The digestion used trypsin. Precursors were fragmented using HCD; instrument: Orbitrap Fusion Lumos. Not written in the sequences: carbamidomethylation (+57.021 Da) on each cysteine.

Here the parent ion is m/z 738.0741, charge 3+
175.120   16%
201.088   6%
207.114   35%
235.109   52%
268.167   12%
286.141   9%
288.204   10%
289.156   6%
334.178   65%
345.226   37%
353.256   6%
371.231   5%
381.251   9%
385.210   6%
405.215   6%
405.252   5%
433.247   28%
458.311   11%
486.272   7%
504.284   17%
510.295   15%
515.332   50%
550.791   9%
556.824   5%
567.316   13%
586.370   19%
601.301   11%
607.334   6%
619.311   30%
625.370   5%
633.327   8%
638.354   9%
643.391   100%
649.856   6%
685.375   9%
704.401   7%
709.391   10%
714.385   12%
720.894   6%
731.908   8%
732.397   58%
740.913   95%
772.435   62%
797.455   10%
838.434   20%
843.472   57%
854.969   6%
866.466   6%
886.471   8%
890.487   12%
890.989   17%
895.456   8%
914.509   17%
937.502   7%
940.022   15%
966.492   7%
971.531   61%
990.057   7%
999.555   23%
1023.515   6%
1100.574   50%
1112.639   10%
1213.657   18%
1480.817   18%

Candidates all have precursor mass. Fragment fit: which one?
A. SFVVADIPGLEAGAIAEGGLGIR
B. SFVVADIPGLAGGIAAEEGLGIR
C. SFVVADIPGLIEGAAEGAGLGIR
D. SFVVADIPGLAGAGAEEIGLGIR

Choose C, SFVVADIPGLIEGAAEGAGLGIR. Totals of matched b and y ions: 22 for A, 21 for B, 31 for C and 21 for D.

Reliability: 99%
Ions assigned: 175.120: y(1) +R; 288.204: y(2) +I; 345.226: y(3) +G; 458.311: y(4) +L; 515.332: y(5) +G; 586.370: y(6) +A; 643.391: y(7) +G; 772.435: y(8) +E; 843.472: y(9) +A; 914.509: y(10) +A; 971.531: y(11) +G; 486.272: y(11)++; 1100.574: y(12) +E; 550.791: y(12)++; 1213.657: y(13) +I; 607.334: y(13)++; 1480.817: y(16) +PGL; 740.913: y(16)++; 797.455: y(17)++ +I; 854.969: y(18)++ +D; 890.487: y(19)++ +A; 940.022: y(20)++ +V; 235.109: b(2) +SF; 334.178: b(3) +V; 433.247: b(4) +V; 504.284: b(5) +A; 619.311: b(6) +D; 732.397: b(7) +I; 886.471: b(9) +PG; 999.555: b(10) +L; 1112.639: b(11) +I; 731.908: y(16)-H2O++; 601.301: b(6)-H2O; 714.385: b(7)-H2O; 207.114: a(2); 405.252: a(4); 704.401: a(7); 201.088: internal AE; 268.167: internal IPG; 286.141: internal VAD; 381.251: internal IPGL; 385.210: internal VVAD; 510.295: internal PGLIE; 567.316: internal PGLIEG; 890.989: y(19)++ isotope